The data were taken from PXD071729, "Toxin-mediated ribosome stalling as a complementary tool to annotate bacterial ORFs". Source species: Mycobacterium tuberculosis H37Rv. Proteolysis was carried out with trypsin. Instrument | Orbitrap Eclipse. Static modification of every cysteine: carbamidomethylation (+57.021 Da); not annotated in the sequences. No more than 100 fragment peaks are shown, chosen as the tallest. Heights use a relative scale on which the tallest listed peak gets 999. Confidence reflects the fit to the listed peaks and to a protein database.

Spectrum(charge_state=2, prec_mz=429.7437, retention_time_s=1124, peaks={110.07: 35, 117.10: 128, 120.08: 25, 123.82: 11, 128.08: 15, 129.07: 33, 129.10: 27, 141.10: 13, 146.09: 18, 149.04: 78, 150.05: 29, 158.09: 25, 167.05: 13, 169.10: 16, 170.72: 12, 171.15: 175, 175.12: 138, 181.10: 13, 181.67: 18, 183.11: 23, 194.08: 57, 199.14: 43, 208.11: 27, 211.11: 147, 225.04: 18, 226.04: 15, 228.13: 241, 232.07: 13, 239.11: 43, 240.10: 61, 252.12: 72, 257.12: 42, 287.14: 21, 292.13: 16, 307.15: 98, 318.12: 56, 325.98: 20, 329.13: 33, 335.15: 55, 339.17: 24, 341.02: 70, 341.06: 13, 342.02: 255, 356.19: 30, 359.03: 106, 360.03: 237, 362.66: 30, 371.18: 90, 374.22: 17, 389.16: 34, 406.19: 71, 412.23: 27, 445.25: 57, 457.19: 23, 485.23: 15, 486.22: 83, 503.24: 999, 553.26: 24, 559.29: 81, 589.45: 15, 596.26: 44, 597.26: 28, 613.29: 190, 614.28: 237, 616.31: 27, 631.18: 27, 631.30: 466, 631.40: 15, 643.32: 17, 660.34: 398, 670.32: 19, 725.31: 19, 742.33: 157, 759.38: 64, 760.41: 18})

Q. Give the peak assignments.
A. 175.12 y1 +R | 374.22 y3 +QA | 445.25 y4 +A | 559.29 y5 +N | 660.34 y6 +T | 199.14 b2 +VV | 158.09 y1-NH3 | 643.32 y6-NH3 | 171.15 a2

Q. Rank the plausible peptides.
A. VVTNAQAR - 99%

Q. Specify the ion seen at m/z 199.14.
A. At m/z 199.14 the ion is b2, which denotes the first 2 residues (VV), charge 1+.